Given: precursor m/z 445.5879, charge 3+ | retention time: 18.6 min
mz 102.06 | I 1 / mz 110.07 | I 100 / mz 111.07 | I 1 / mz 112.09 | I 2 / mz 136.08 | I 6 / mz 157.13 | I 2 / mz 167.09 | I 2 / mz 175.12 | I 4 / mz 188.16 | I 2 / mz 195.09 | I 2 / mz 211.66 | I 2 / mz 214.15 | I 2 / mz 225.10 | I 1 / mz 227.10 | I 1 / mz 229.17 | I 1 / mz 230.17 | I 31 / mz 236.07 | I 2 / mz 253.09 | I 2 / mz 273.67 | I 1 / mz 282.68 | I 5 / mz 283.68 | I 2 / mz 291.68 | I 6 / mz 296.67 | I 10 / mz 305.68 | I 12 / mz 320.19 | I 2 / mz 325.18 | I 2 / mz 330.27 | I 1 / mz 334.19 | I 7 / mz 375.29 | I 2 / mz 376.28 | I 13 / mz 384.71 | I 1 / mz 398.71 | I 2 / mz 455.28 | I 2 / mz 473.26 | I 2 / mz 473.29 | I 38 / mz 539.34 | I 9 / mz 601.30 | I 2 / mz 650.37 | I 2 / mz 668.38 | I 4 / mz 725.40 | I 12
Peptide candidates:
  K(tmt)DHGEYK(tmt) (confidence 55%)
  (tmt)-KDHGEYK(tmt) (confidence 25%)
Localization is not certain.
Precursor neutral mass: 1333.742 Da
Matched peaks, assuming the first:
y(1) 376.28
y(2) 539.34
y(3) 668.38
y(4) 725.40
b(2) 473.29
b(3) 2+ 305.68
b(4) 2+ 334.19
b(5) 2+ 398.71
y(3)-H2O 650.37
b(2)-H2O 455.28
b(3)-H2O 2+ 296.67
b(4)-H2O 2+ 325.18
a(1) 330.27
int(HG-CO) 167.09
int(HG) 195.09
int(DH-CO) 225.10
int(DH) 253.09
immonium E 102.06
immonium H 110.07
immonium Y 136.08
cleaved tag 230.17

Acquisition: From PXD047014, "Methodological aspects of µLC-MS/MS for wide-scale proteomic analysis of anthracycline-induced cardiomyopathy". Origin (species): Oryctolagus cuniculus. Digestion enzyme: trypsin. Spectra were acquired by HCD fragmentation; the instrument was Q Exactive.